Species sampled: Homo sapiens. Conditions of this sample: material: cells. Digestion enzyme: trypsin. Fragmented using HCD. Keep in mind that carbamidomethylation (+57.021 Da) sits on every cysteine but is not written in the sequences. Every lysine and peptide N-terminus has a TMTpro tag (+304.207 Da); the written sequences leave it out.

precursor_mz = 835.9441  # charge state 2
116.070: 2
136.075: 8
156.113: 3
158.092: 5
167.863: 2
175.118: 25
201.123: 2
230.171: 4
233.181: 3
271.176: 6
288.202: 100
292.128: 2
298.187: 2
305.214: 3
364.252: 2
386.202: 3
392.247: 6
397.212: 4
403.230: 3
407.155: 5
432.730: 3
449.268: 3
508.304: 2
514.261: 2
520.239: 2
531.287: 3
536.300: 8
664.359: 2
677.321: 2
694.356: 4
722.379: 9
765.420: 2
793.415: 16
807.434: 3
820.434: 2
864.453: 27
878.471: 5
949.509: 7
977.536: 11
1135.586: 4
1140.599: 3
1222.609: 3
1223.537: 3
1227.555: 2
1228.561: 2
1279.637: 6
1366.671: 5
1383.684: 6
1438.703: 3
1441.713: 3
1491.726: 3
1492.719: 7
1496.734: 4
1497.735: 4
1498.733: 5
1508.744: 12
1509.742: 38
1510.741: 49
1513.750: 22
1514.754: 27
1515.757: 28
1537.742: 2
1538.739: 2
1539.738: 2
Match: SGSWAAIYQDIR, probability 0.99
Modified residues: only the fixed ones
Calculated monoisotopic mass: 1669.8749 Da
Explained intensity: 54%
From protein: Tyrosine-protein phosphatase non-receptor type 1 (PTPN1, P18031)
Position in protein: 13-24
Precursor neutral mass: 1669.874 Da
Residues the ladder does not order: none
Peak labels: y1 (175.118); y2 (288.202); y3 (403.230); y4 (531.287); y5 (694.356); y6 (807.434); y7 (878.471); y8 (949.509); y9 (1135.586); y10 (1222.609); y11 (1279.637); b1 (392.247); b2 (449.268); b3 (536.300); b4 (722.379); b5 (793.415); b6 (864.453); b7 (977.536); b8 (1140.599); b10 (1383.684); y1-17 (158.092); y2-17 (271.176); y3-17 (386.202); y4-17 (514.261); y5-17 (677.321); a1 (364.252); a3 (508.304); a5 (765.420); internal-YQ (292.128); internal-YQD (407.155); internal-IYQD (520.239); Imm-Y (136.075); intact tag (305.214)